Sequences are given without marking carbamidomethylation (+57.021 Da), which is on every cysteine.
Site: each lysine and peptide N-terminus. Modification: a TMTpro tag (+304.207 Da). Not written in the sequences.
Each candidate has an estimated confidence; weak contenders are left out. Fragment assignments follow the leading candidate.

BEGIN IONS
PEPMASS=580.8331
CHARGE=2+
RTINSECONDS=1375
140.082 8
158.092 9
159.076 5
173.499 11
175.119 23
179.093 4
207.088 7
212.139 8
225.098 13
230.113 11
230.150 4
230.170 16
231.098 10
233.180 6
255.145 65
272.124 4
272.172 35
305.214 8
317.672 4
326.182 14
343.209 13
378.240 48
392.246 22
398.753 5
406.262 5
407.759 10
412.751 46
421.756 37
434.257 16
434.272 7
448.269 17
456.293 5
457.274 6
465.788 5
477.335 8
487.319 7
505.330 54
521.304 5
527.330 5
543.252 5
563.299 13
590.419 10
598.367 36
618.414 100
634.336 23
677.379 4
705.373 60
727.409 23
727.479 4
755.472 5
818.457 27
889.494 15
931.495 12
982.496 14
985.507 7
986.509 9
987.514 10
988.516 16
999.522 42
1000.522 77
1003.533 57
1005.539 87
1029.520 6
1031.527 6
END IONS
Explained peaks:
  175.119 y1
  272.172 y2
  343.209 y3
  456.293 y4
  527.330 y5
  598.367 y6
  727.409 y7
  434.257 b1
  563.299 b2
  634.336 b3
  705.373 b4
  818.457 b5
  889.494 b6
  158.092 y1-NH3
  255.145 y2-NH3
  326.182 y3-NH3
  406.262 a1
  677.379 a4
  272.124 internal EAA
  305.214 whole tag
Proposed peptide: EEAALAPR, 0.99
Modifications: only the fixed ones; Calculated mass: 1159.6522 Da; Precursor error: -0.5 ppm; Share of listed intensity explained: 32%; Bonds covered: 7 of 7; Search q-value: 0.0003; Precursor neutral mass: 1159.652 Da

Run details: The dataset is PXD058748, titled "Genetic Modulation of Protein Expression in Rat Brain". Derived from Rattus norvegicus. The sample: material: whole brain. Protease used: trypsin. Acquired on Orbitrap Fusion with HCD.